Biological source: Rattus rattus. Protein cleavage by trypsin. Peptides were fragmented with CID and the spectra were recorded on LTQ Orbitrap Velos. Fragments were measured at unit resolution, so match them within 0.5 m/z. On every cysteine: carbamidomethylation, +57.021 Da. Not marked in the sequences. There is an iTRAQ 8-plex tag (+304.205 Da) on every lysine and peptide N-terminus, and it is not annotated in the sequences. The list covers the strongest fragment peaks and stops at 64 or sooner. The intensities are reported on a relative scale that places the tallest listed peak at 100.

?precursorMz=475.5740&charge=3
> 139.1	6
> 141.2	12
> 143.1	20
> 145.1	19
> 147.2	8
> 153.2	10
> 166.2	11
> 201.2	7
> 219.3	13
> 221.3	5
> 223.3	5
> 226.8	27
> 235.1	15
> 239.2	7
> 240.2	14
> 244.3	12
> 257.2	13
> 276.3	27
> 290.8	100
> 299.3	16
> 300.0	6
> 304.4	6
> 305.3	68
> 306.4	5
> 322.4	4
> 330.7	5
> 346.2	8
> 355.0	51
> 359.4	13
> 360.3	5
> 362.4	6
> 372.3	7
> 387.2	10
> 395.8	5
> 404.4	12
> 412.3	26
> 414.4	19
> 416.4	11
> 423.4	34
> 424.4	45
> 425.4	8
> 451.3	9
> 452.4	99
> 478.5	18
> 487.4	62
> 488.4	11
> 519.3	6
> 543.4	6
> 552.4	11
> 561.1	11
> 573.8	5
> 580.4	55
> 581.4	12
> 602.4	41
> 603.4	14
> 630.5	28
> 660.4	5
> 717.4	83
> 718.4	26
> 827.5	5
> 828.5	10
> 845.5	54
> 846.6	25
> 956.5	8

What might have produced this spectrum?
- FQQDDAHIF (99%)

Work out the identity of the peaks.
y1 at 166.2 | b1++ at 226.8 | y4++ at 244.3 | b2++ at 290.8 | b3++ at 355.0 | y6++ at 359.4 | b4++ at 412.3 | y7-H2O++ at 414.4 | y3 at 416.4 | y7++ at 423.4 | a1 at 424.4 | b1 at 452.4 | y4 or y8++ at 487.4 | a2 at 552.4 | b7++ at 573.8 | b2 at 580.4 | b2 M+1 at 581.4 | y5 at 602.4 | y5 M+1 at 603.4 | b8++ at 630.5 | y6 at 717.4 | y6 M+1 at 718.4 | y7-H2O at 827.5 | y7 at 845.5 | y7 M+1 at 846.6 | y8-NH3 at 956.5

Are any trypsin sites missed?
No site was missed.

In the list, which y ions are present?
y1, y3, y4, y5, y6 and y7.